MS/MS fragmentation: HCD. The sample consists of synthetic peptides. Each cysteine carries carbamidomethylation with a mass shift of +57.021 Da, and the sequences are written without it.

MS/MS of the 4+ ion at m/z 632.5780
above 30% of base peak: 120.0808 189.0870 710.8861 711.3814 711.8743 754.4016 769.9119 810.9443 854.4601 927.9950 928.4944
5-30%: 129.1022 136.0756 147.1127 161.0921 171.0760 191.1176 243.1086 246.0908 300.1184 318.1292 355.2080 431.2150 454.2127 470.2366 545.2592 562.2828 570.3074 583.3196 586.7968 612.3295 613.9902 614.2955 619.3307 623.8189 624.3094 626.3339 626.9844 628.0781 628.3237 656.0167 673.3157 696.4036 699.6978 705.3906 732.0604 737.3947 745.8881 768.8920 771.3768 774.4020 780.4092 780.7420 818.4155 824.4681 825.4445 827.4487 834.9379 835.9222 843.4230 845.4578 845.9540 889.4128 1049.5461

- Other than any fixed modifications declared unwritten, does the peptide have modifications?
  None.

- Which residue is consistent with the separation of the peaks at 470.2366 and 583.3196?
  The distance between the peaks is 113.0830, which fits the residue mass of leucine or isoleucine (L/I), 113.0841.

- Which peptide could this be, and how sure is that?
    TSELNQFSLSPRNQTQLLDAHK - 0.99

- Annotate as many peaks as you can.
  y1+	147.1127
y3+	355.2080
y4+	470.2366
y5+	583.3196
y6+	696.4036
y7+	824.4681
y12++	710.8861
y13++	754.4016
y14++	810.9443
y15++	854.4601
y16++	927.9950
y18+++	699.6978
y19+++	737.3947
y20+++	780.4092
b2+	189.0870
b3+	318.1292
b4+	431.2150
b5+	545.2592
b6+	673.3157
y1-H2O+	129.1022
y13-NH3++	745.8881
y15-H2O++	845.4578
y15-NH3++	845.9540
b2-H2O+	171.0760
b3-H2O+	300.1184
b8-H2O+	889.4128
b15-H2O++	843.4230
a2+	161.0921
precursor-H2O++++	628.0781
precursor-NH3++++	628.3237
internal NQ	243.1086
imm. F	120.0808
y12++ iso1	711.3814
y20+++ iso1	780.7420
y16++ iso1	928.4944

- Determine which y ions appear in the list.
  y1, y3, y4, y5, y6, y7, y12, y13, y14, y15, y16, y18, y19 and y20.

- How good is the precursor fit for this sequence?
  The computed m/z is 632.5779; the error is therefore +0.1 ppm.